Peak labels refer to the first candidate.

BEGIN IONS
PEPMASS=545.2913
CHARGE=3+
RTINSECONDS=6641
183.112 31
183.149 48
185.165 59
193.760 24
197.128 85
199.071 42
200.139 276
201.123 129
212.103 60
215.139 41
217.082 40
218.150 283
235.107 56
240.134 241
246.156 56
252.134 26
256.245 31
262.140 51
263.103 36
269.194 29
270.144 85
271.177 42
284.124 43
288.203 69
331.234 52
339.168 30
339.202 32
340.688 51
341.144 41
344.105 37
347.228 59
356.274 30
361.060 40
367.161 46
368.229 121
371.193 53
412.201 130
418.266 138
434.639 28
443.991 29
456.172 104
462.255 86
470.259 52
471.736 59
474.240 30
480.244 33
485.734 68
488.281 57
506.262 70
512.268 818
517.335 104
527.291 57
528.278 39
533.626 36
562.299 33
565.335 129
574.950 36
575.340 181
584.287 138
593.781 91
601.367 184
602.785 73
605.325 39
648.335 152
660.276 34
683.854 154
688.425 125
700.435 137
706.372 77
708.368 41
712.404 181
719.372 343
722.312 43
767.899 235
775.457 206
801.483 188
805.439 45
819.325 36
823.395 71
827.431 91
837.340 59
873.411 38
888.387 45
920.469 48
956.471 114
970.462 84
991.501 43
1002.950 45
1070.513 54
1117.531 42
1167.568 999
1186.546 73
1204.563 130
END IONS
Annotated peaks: {"y2": 218.150, "y3": 331.234, "y4": 418.266, "y5": 565.335, "y6": 712.404, "y7": 827.431, "y8": 956.471, "y9": 1070.513, "y10": 1167.568, "y10^2": 584.287, "y11^2": 648.335, "y12^2": 683.854, "y13^2": 719.372, "y14^2": 767.899, "y14^3": 512.268, "b2": 197.128, "b4": 339.202, "y2-H2O": 200.139, "y2-NH3": 201.123, "int. PAA": 240.134, "int. AAK": 271.177, "int. PNE": 341.144, "int. PAAK": 368.229, "int. PNED": 456.172}
Potential peptides:
1. VPAAKPNEDFFSIAK (very high)
Modified residues: none | Chemical formula: C76H116N18O22 | Share of listed intensity explained: 54% | Bond coverage: 13 of 14 | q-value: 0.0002 | From protein: Carboxyl-terminal protease (ctpA-2, Q8KAA8) | Position in protein: 41-55 | Precursor neutral mass: 1632.852 Da | Termini: one end was not made by the enzyme

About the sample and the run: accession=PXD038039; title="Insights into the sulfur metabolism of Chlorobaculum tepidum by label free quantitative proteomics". Origin (species): Chlorobaculum tepidum TLS. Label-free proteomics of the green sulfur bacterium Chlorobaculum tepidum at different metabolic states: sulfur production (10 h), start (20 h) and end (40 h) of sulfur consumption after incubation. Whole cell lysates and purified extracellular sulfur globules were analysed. Recorded for this sample: material: whole cell lysate; time: 40 hours post incubation. Protein cleavage by trypsin. Fragment ions were generated by HCD.